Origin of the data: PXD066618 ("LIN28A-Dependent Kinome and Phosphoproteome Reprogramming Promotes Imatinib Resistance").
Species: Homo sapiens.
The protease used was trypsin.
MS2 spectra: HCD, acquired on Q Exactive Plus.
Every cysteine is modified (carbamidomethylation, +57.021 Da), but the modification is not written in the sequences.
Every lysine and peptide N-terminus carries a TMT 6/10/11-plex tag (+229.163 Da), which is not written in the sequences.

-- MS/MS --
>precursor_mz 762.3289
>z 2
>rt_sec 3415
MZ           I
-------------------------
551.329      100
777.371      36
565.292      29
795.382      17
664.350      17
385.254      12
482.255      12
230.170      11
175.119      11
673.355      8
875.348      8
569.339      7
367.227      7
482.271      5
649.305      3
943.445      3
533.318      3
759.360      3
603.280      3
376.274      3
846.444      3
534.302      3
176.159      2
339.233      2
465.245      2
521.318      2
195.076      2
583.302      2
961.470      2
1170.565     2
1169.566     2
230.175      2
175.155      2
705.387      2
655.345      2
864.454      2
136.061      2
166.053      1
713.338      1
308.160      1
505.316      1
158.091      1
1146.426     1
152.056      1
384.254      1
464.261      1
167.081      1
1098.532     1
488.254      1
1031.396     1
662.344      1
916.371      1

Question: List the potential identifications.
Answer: HDT[Phospho]PDPS[Phospho]PLR 99%

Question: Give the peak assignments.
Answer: 158.091 [y1-NH3], 175.119 [y1], 230.170 [tag ion], 339.233 [a1], 367.227 [b1], 385.254 [y3], 482.255 [b2], 551.329 [y5-H3PO4], 565.292 [b3-H3PO4], 649.305 [y5], 662.344 [b4-H3PO4], 713.338 [precursor-H3PO4 2+], 777.371 [b5-H3PO4], 875.348 [b5]

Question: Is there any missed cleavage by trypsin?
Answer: There are none.

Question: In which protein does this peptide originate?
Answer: BUD13 homolog (BUD13, Q9BRD0), residues 157 to 166.